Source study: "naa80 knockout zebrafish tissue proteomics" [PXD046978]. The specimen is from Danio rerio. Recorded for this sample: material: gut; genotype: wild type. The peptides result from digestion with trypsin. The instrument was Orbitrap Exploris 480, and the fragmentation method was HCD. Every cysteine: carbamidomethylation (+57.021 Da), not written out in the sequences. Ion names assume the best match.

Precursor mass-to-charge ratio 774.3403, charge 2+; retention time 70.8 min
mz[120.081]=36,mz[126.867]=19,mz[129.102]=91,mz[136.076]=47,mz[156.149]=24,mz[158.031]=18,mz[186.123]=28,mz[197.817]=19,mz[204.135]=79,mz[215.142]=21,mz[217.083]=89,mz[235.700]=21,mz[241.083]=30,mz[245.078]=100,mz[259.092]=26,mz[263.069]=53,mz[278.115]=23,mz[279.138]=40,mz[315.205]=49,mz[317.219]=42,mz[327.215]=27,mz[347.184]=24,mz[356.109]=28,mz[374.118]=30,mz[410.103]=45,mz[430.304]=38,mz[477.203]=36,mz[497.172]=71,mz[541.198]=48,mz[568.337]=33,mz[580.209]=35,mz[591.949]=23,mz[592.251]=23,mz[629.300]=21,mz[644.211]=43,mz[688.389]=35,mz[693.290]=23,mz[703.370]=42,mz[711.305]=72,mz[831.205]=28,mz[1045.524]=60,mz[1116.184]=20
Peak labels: 204.135 (y2 +GK), 317.219 (y3 +L), 430.304 (y4 +L), 688.389 (y6 +EE), 1045.524 (y10), 245.078 (b2 +DE), 374.118 (b3 +E), 129.102 (y1-18), 186.123 (y2-18), 356.109 (b3-18), 217.083 (a2)
Match: DEEEGDNAEELLGK, probability 99%
Monoisotopic mass: 1546.6635 Da; Explained intensity: 37%; Bond coverage: 7 of 13; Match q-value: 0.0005; Protein match: FACT complex subunit (supt16h, A5A4L9); Location: 440-453; Species: Danio rerio; Neutral mass: 1546.666 Da; Peptide ends: one end was not made by the enzyme